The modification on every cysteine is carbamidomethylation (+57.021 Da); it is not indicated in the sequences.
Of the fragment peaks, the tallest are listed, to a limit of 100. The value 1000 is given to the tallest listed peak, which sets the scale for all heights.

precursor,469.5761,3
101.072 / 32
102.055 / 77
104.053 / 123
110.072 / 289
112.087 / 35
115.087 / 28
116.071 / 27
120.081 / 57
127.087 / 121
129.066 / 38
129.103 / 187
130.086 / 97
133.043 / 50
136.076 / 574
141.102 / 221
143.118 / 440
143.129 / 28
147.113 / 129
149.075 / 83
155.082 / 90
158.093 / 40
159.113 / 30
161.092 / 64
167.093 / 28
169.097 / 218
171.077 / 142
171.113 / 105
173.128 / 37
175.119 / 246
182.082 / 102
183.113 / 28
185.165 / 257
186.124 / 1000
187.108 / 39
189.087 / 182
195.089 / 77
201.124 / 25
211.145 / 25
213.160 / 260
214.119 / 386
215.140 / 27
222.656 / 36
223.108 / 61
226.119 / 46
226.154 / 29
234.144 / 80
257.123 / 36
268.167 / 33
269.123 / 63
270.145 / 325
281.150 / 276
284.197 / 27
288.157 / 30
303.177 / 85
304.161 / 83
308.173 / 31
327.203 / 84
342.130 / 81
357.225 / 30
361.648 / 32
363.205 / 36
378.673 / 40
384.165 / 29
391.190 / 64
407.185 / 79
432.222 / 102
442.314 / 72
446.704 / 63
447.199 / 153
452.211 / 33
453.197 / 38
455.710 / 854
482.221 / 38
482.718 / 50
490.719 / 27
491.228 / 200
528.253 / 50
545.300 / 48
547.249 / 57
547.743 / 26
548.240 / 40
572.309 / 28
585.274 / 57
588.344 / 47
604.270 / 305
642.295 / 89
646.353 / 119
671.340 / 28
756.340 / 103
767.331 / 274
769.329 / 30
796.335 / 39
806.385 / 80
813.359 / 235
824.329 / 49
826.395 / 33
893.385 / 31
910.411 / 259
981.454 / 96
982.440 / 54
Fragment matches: 175.119 [y1], 304.161 [y2], 391.190 [y3], 528.253 [y4], 585.274 [y5], 642.295 [y6], 756.340 [y7], 378.673 [y7++], 813.359 [y8], 407.185 [y8++], 910.411 [y9], 455.710 [y9++], 981.454 [y10], 491.228 [y10++], 214.119 [b2], 327.203 [b3], 158.093 [y1-NH3], 796.335 [y8-NH3], 893.385 [y9-NH3], 446.704 [y9-H2O++], 447.199 [y9-NH3++], 482.221 [y10-H2O++], 482.718 [y10-NH3++], 186.124 [a2], 127.087 [int PG-CO], 141.102 [int AP-CO], 143.118 [int VA-CO], 155.082 [int PG], 167.093 [int GH-CO], 169.097 [int AP], 171.113 [int VA], 185.165 [int VI-CO], 195.089 [int GH], 213.160 [int VI], 226.119 [int APG], 268.167 [int VAP], 269.123 [int PGN], 284.197 [int IVA], 102.055 [immonium E], 110.072 [immonium H], 112.087 [immonium R-NH3]
Best match: NVIVAPGNGGHSER
Match confidence: almost certain
Modified residues: none; Elemental formula: C58H95N21O20; Monoisotopic mass: 1405.7062 Da; Mass error: +0.2 ppm; Explained intensity: 58%; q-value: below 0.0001; Residues the ladder does not order: N1-V2

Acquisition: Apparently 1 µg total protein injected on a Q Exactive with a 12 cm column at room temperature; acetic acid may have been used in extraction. Cleaved with trypsin. Fragmented using HCD.